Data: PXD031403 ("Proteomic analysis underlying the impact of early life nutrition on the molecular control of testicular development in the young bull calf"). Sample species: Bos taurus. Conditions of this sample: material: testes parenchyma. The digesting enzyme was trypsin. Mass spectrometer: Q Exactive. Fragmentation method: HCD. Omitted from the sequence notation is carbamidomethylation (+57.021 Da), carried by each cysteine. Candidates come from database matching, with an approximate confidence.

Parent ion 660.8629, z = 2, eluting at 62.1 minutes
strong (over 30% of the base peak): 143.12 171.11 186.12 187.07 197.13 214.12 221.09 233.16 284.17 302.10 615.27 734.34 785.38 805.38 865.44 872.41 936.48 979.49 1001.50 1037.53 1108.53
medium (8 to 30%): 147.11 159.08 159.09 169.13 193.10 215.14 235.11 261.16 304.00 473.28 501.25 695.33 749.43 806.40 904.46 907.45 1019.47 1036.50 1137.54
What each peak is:
- 186.12: y2-H2O
- 865.44: y8
- 1001.50: b10-NH3
- 171.11: b2
- 1037.53: y10
- 143.12: a2
- 936.48: y9
- 695.33: y6
- 147.11: y1
Candidate: AVLTAGLYDNVGK [99%]
Mods: none
Precursor mass error: +2.1 ppm
Share of listed intensity explained: 29%
Bond coverage: 6 of 12
Source protein: ATP-dependent RNA helicase DHX29 (DHX29, E1B9N7)
Residues: 1214-1226
Neutral mass: 1319.711 Da
Residues the ladder does not order: A1-V2, G6-L7, Y8-G12
Probable second peptide in the scan: NVEDDYIANLR, charge 2, m/z 661.32; its peaks: b2 214.12, y4 473.28, y6 749.43, y8 979.49, y9 1108.53